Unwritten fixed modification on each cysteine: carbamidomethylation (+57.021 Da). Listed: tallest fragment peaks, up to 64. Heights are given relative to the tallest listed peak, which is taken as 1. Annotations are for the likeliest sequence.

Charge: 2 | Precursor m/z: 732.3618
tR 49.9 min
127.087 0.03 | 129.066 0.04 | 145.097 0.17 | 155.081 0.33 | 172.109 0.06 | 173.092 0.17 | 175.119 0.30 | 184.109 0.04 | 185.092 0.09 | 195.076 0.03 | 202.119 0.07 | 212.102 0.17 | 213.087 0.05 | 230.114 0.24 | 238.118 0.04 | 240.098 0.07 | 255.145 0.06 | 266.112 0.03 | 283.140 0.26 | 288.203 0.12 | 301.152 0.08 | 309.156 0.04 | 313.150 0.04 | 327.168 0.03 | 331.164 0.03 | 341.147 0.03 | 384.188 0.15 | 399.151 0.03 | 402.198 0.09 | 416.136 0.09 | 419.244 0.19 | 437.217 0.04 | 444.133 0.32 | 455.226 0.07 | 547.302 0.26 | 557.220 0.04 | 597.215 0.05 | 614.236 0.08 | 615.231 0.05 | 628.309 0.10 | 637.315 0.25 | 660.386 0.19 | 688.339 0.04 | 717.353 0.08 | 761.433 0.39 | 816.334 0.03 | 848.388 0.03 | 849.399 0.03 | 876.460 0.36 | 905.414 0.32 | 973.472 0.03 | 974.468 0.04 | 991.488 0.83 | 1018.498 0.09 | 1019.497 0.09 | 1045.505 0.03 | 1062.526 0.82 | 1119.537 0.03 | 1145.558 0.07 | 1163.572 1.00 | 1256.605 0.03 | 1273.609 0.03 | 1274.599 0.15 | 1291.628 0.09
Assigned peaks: 175.119 = y1 +R, 288.203 = y2 +I, 419.244 = y3 +M, 547.302 = y4 +Q, 660.386 = y5 +L, 761.433 = y6 +T, 876.460 = y7 +D, 991.488 = y8 +D, 1062.526 = y9 +A, 1163.572 = y10 +T, 1291.628 = y11 +Q, 173.092 = b2 +AT, 301.152 = b3 +Q, 402.198 = b4 +T, 973.472 = y8-H2O, 974.468 = y8-NH3, 1045.505 = y9-NH3, 1145.558 = y10-H2O, 1273.609 = y11-H2O, 1274.599 = y11-NH3, 637.315 = y11-H2O^2, 155.081 = b2-H2O, 283.140 = b3-H2O, 384.188 = b4-H2O, 455.226 = b5-H2O, 145.097 = a2, 202.119 = int(TQ-CO), 212.102 = int(TQ-H2O), 230.114 = int(TQ), 313.150 = int(TQT-H2O), 331.164 = int(TQT)
Best match: ATQTADDTLQMIR [confident, 99%]
PTMs: none
Calculated mass: 1462.7086 Da
Precursor mass error: +0.3 ppm
Bond coverage: 11 of 12
Measured neutral mass: 1462.709 Da
Residues the ladder does not order: A1-T2

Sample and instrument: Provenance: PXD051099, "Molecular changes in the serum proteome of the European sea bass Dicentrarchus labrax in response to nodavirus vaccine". Species sampled: Dicentrarchus labrax. Sample conditions: material: blood serum. Proteins were proteolysed with trypsin. Instrument of acquisition: Orbitrap Exploris 480.